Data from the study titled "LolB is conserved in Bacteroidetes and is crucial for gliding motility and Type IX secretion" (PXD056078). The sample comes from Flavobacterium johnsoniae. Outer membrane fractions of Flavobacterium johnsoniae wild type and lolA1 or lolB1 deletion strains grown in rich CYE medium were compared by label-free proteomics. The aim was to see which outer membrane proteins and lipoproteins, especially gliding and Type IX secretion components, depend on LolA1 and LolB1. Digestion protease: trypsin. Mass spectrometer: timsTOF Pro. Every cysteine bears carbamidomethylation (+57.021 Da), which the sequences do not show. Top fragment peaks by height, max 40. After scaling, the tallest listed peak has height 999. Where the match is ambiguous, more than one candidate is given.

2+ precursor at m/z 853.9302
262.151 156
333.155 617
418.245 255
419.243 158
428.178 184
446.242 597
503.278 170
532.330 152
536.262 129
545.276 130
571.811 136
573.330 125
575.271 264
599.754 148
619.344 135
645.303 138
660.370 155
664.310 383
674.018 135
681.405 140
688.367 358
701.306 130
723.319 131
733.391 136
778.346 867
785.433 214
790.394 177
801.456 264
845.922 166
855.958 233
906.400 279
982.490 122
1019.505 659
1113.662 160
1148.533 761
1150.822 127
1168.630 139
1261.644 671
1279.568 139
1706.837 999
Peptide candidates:
  FGQIIELQNESWSR	near certain
Mods: none
Chemical formula: C76H115N21O24
Calculated mass: 1705.8424 Da
Matched intensity: 48%
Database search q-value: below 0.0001
Source protein: Cell wall assembly regulator SMI1 (SAMN05444388_102142, A0A1M5IK78)
Order taken from the database: F1-Q3, E10-W12, S13-R14
Explained peaks:
262.151 156 y_2
333.155 617 b_3
418.245 255 a_4
419.243 158 n/a
428.178 184 n/a
446.242 597 b_4
503.278 170 n/a
532.330 152 n/a
536.262 129 n/a
545.276 130 n/a
571.811 136 n/a
573.330 125 n/a
575.271 264 n/a
599.754 148 n/a
619.344 135 n/a
645.303 138 n/a
660.370 155 a_6
664.310 383 y_5
674.018 135 n/a
681.405 140 n/a
688.367 358 b_6
701.306 130 n/a
723.319 131 n/a
733.391 136 n/a
778.346 867 y_6
785.433 214 n/a
790.394 177 n/a
801.456 264 b_7
845.922 166 n/a
855.958 233 n/a
906.400 279 y_7
982.490 122 n/a
1019.505 659 y_8
1113.662 160 n/a
1148.533 761 y_9
1150.822 127 n/a
1168.630 139 n/a
1261.644 671 n/a
1279.568 139 n/a
1706.837 999 n/a